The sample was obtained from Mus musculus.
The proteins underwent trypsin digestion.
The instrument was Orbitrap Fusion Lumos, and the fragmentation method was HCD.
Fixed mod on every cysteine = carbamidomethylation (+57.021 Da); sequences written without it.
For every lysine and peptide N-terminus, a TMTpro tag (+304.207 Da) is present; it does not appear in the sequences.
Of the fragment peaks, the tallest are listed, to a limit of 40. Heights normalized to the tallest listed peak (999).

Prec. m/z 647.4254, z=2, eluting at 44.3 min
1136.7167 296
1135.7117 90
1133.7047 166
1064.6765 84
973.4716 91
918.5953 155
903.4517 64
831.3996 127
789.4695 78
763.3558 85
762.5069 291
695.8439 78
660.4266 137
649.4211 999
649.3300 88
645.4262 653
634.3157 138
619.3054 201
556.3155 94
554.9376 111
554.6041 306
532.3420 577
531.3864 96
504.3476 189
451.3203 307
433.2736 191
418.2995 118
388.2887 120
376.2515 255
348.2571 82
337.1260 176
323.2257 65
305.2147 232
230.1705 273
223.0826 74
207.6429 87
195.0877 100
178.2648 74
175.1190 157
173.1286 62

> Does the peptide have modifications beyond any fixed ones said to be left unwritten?
No, none to report.

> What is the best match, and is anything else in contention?
AGVLPTK
P(correct): 95%

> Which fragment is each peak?
305.2147	tag ion
348.2571	a_1
376.2515	b_1
433.2736	b_2
451.3203	y_1
504.3476	a_3
532.3420	b_3
645.4262	b_4
649.4211	y_3
762.5069	y_4
918.5953	y_6

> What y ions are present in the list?
y1, y3, y4 and y6.

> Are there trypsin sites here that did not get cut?
No, none.

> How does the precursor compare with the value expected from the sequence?
A theoretical m/z of 647.4229 puts the error at +3.8 ppm.